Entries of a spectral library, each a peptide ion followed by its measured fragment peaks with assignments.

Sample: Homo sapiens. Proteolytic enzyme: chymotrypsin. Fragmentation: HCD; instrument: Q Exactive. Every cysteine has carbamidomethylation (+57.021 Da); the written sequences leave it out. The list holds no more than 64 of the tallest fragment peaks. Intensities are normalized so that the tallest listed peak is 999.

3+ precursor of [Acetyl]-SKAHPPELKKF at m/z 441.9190
120.081 / 804 Imm-F
129.102 / 999
130.050 / 48 b1
136.076 / 90
156.077 / 46
159.091 / 37
165.054 / 55
166.086 / 533 y1
181.109 / 41 internal AH-CO
182.081 / 98
192.076 / 46
209.103 / 218 internal AH
219.627 / 56
227.102 / 51 internal PE
240.134 / 40 b2-H2O
242.186 / 71 internal LK
294.182 / 108 y2
311.172 / 151 b3-H2O
320.717 / 62
324.156 / 40 internal PPE
329.186 / 55 b3
337.198 / 59 internal KAH
340.186 / 78 internal PEL
347.218 / 155
350.182 / 52
356.223 / 51
358.687 / 38
370.254 / 68
377.258 / 46
381.230 / 137 y6 2+
386.893 / 107
393.228 / 143
395.202 / 38 b7 2+
398.907 / 49 y10 3+
420.752 / 44 y7-H2O 2+
424.227 / 39
425.211 / 44
429.757 / 484 y7 2+
435.914 / 39 p-H2O 3+
436.247 / 63 p-NH3 3+
438.246 / 345 a4
448.230 / 116 b4-H2O
456.234 / 49
462.239 / 141
466.241 / 411 b4
468.285 / 75 internal PELK
479.926 / 41
485.932 / 101
495.261 / 65
533.805 / 38 y9 2+
565.333 / 204 internal PPELK
582.815 / 37
588.840 / 56 y10-H2O 2+
596.379 / 89 internal PELKK
597.851 / 39 y10 2+
692.855 / 96
693.444 / 93
694.429 / 42
711.440 / 68
733.382 / 42
742.391 / 89
761.456 / 162 y6
858.505 / 164 y7
902.476 / 58 b8
Probability correct: 0.99

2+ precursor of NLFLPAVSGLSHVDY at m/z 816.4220
120.081 / 639 Imm-F
129.102 / 157
136.075 / 65 Imm-Y
141.102 / 37 internal PA-CO
143.073 / 42
149.014 / 31
152.509 / 41
155.117 / 36
162.625 / 39
165.054 / 43
166.086 / 107
169.097 / 78 internal PA
169.133 / 42
187.145 / 63
200.139 / 373 a2
204.087 / 42
205.097 / 68
215.140 / 64
225.100 / 35 internal SH
226.154 / 42
228.134 / 476 b2
233.165 / 45 internal LF-CO
242.186 / 33
244.091 / 48
259.907 / 33
261.159 / 83 internal LF
263.139 / 101
268.164 / 45 internal PAV
279.170 / 51
302.150 / 202
347.208 / 86 a3
357.185 / 77
358.176 / 54 b3-NH3
375.203 / 999 b3
525.306 / 49 internal PAVSGL
533.236 / 68 y4
572.787 / 122 y11 2+
581.305 / 37
620.265 / 83 y5
749.391 / 114
790.357 / 50
848.463 / 105
877.407 / 65 y8
923.097 / 43
963.497 / 124
976.487 / 44 y9
1144.562 / 690 y11
1257.658 / 95 y12
1353.661 / 64
1404.721 / 43 y13
1405.704 / 51
1436.673 / 46
1684.244 / 45
Probability correct: 0.99

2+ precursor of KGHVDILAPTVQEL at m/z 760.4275
120.081 / 51
129.102 / 74
132.102 / 222 y1
171.113 / 46 internal PT-CO
181.097 / 107 internal PT-H2O
197.128 / 83
199.107 / 98 internal PT
201.124 / 35 internal TV
212.103 / 104
217.136 / 34
228.134 / 141 internal VQ
230.114 / 45 internal QE-CO
240.098 / 64 internal QE-H2O
241.081 / 103
243.134 / 390 y2-H2O
244.134 / 36 y2-H2O iso1
258.108 / 228 internal QE
261.144 / 65 y2
280.165 / 86 internal PTV-H2O
298.175 / 46 internal PTV
315.201 / 39
325.186 / 44
354.165 / 42
357.177 / 71 internal VQE
371.192 / 337 y3-H2O
372.178 / 74 y3-NH3
389.203 / 139 y3
408.226 / 34
417.744 / 68 b8 2+
422.250 / 80 b4
426.235 / 202 internal PTVQ
466.272 / 73 b9 2+
494.283 / 36
497.270 / 46
506.259 / 46
507.791 / 224 b10-H2O 2+
516.796 / 122 b10 2+
537.275 / 104 b5
555.279 / 105 internal PTVQE
557.327 / 116 b11-H2O 2+
563.840 / 210
566.331 / 75 b11 2+
622.368 / 46 a6
630.360 / 79 b12 2+
650.362 / 150 b6
669.348 / 47 y6-NH3
686.372 / 216 y6
694.879 / 90 b13 2+
706.390 / 51
721.400 / 54
735.444 / 46
746.469 / 39
757.406 / 57 y7
763.445 / 278 b7
806.488 / 82 a8
834.482 / 999 b8
1013.519 / 79
1014.551 / 274
1032.583 / 267 b10
1103.659 / 52 a11
1113.640 / 112 b11-H2O
1131.652 / 437 b11
1143.504 / 41
1259.711 / 143 b12
Probability correct: 0.99

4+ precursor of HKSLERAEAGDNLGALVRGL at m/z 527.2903
120.081 / 158
129.066 / 32 internal AG
129.102 / 173
132.102 / 48 y1
133.061 / 41
136.076 / 130
157.133 / 40
165.055 / 31
166.086 / 120
182.081 / 101
185.165 / 46 internal LV-CO
200.139 / 38
201.123 / 54 internal SL
213.160 / 41 internal LV
229.118 / 60
242.150 / 35 internal LGA
248.150 / 53 b2-H2O
263.140 / 35
266.161 / 100 b2
279.192 / 87 y5 2+
302.150 / 30
328.195 / 28 y3-NH3
343.703 / 29
344.205 / 66
344.706 / 71
345.226 / 69 y3
436.881 / 53 b12 3+
444.244 / 37
444.294 / 393 y4
459.570 / 54
511.771 / 29 b9 2+
521.804 / 51
523.036 / 49 p-NH3 4+
523.286 / 32 p-NH3 4+ iso1
540.279 / 36 b10 2+
556.345 / 28
557.378 / 356 y5
571.339 / 58
586.286 / 33
590.347 / 34
591.354 / 36
597.797 / 261 b11 2+
627.882 / 72
628.415 / 238 y6
632.310 / 30
640.818 / 30
645.811 / 63 b12-H2O 2+
646.307 / 98 b12-NH3 2+
654.818 / 999 b12 2+
677.416 / 31
685.435 / 673 y7
687.421 / 60
688.409 / 53
697.351 / 29
703.420 / 28
704.417 / 41
711.354 / 61 b13 2+
731.358 / 78 b14-NH3 2+
739.870 / 183 b14 2+
766.872 / 37 b15-NH3 2+
775.389 / 82 b15 2+
872.499 / 29
929.431 / 50
1043.474 / 113
Probability correct: 0.98